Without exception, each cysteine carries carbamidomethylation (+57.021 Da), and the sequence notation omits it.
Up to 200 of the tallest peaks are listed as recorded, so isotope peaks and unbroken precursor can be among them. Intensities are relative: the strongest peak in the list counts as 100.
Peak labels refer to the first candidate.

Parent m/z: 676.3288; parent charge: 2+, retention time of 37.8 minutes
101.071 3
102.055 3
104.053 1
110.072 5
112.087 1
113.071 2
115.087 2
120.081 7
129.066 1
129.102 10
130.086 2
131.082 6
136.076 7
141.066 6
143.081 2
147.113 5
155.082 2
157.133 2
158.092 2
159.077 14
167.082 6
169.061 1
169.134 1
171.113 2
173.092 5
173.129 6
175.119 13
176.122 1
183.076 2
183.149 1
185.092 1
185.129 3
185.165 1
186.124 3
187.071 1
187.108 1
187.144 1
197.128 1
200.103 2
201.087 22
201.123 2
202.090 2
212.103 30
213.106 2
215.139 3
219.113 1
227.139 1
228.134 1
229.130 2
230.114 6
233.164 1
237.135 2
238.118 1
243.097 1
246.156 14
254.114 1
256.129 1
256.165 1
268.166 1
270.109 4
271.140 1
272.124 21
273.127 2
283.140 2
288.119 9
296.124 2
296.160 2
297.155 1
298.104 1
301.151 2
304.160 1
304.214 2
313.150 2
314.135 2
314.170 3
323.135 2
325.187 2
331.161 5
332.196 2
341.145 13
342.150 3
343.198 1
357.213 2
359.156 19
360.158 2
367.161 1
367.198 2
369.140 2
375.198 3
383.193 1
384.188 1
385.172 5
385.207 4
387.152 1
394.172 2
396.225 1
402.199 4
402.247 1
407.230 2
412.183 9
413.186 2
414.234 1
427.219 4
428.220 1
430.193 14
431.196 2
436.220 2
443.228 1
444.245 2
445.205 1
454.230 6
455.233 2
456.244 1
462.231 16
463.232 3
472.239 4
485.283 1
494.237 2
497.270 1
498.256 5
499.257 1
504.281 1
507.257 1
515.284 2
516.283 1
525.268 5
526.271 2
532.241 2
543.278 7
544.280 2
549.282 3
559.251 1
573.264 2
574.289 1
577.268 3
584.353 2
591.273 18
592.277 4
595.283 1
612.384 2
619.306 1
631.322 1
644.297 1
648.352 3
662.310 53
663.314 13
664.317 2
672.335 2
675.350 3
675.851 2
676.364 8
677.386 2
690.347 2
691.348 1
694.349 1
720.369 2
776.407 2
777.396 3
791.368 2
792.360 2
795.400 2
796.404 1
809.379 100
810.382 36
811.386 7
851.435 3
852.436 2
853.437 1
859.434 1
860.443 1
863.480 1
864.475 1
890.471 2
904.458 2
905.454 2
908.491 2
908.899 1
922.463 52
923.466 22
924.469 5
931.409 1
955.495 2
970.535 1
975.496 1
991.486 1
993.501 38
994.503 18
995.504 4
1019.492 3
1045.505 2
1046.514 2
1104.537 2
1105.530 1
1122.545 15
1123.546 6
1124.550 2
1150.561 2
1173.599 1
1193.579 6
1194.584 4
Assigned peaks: 175.119 is y1 +R, 246.156 is y2 +A, 375.198 is y3 +E, 462.231 is y4 +S, 591.273 is y5 +E, 662.310 is y6 +A, 809.379 is y7 +F, 922.463 is y8 +L, 993.501 is y9 +A, 1122.545 is y10 +E, 1193.579 is y11 +A, 159.077 is b2 +AS, 230.114 is b3 +A, 359.156 is b4 +E, 430.193 is b5 +A, 543.278 is b6 +L, 690.347 is b7 +F, 158.092 is y1-NH3, 229.130 is y2-NH3, 445.205 is y4-NH3, 573.264 is y5-H2O, 644.297 is y6-H2O, 791.368 is y7-H2O, 792.360 is y7-NH3, 904.458 is y8-H2O, 975.496 is y9-H2O, 1104.537 is y10-H2O, 141.066 is b2-H2O, 212.103 is b3-H2O, 341.145 is b4-H2O, 412.183 is b5-H2O, 525.268 is b6-H2O, 672.335 is b7-H2O, 131.082 is a2, 331.161 is a4, 402.199 is a5, 515.284 is a6, 157.133 is AL-CO internal, 173.092 is AE-CO internal, 183.076 is AE-H2O internal, 185.129 is AL internal, 201.087 is AE internal, 219.113 is FA internal, 254.114 is AEA-H2O internal, 270.109 is SAE-H2O internal, 272.124 is AEA internal, 288.119 is SAE internal, 296.160 is EAL-H2O internal, 314.170 is EAL internal, 332.196 is ALF internal, 385.207 is AEAL internal, 102.055 is imm E, 112.087 is imm R-NH3, 120.081 is imm F, 176.122 is y1 M+1, 202.090 is AE internal M+1, 213.106 is b3-H2O M+1, 273.127 is AEA internal M+1, 342.150 is b4-H2O M+1, 360.158 is b4 M+1, 413.186 is b5-H2O M+1, 431.196 is b5 M+1, 463.232 is y4 M+1, 516.283 is a6 M+1, 526.271 is b6-H2O M+1, 544.280 is b6 M+1, 592.277 is y5 M+1, 663.314 is y6 M+1, 664.317 is y6 M+2, 691.348 is b7 M+1, 810.382 is y7 M+1, 811.386 is y7 M+2, 905.454 is y8-H2O M+1, 923.466 is y8 M+1, 924.469 is y8 M+2, 994.503 is y9 M+1, 995.504 is y9 M+2, 1123.546 is y10 M+1, 1124.550 is y10 M+2, 1194.584 is y11 M+1
Putative peptide: ASAEALFAESEAR
How sure: 0.99
Modified residues: none; Chemical formula: C57H90N16O22; Calculated monoisotopic mass: 1350.6416 Da; Share of listed intensity explained: 76%; Protein's organism: Cupriavidus necator; Residues whose order the peaks leave open: A1-S2

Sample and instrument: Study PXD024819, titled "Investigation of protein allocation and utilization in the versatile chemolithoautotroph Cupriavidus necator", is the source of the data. The sample originates from Cupriavidus necator H16. Sample details: strain: H16 (DSM 428); genome: GCA_000009285.2; material: whole cells; setting: chemostat steady state; medium: minimal medium, ammonium limitation (fructose carbon source); dilution rate: 0.20 per hour. Proteolysis: trypsin. The spectra come from Q Exactive HF, and fragmentation was by HCD.